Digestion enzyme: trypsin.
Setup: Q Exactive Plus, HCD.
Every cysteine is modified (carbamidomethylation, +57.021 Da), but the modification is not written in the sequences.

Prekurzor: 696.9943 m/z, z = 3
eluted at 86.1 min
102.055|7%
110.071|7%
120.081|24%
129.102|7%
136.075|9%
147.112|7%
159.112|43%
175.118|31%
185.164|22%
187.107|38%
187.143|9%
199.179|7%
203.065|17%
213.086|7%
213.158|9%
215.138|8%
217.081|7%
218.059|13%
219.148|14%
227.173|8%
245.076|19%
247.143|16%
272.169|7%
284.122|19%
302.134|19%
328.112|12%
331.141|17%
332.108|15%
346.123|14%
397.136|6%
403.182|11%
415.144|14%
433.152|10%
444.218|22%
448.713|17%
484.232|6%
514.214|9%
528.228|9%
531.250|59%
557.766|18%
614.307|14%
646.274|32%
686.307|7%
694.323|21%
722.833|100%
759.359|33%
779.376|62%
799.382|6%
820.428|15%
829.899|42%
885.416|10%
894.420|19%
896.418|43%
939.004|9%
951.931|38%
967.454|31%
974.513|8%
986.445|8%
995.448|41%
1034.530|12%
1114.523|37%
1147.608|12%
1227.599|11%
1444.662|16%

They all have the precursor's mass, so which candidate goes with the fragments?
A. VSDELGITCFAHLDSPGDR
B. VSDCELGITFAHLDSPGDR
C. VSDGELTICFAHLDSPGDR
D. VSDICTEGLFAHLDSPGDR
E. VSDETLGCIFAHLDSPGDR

Choose E, VSDETLGCIFAHLDSPGDR. b and y ion matches: 17 for A, 16 for B, 17 for C, 18 for D and 23 for E.

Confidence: 0.99
Annotated peaks: immonium E = 102.055, immonium H = 110.071, immonium F = 120.081, a2 = 159.112, y1 = 175.118, b2 = 187.107, int TL-CO = 187.143, int SD = 203.065, int TL = 215.138, int DE-CO = 217.081, int GC = 218.059, int DE = 245.076, b3-H2O = 284.122, b3 = 302.134, int DET-H2O = 328.112, int LGC = 331.141, int SDE = 332.108, int DET = 346.123, int SDET = 433.152, y4 = 444.218, y8^2 = 448.713, y9^2 = 484.232, b5-H2O = 514.214, y5 = 531.250, y10^2 = 557.766, y11^2 = 614.307, y6 = 646.274, y12^2 = 694.323, y13^2 = 722.833, y7 = 759.359, y14^2 = 779.376, y15^2 = 829.899, y16-H2O^2 = 885.416, y16^2 = 894.420, y8 = 896.418, y17^2 = 951.931, y9 = 967.454, y18-H2O^2 = 986.445, y18^2 = 995.448, y10 = 1114.523, y11 = 1227.599, y13 = 1444.662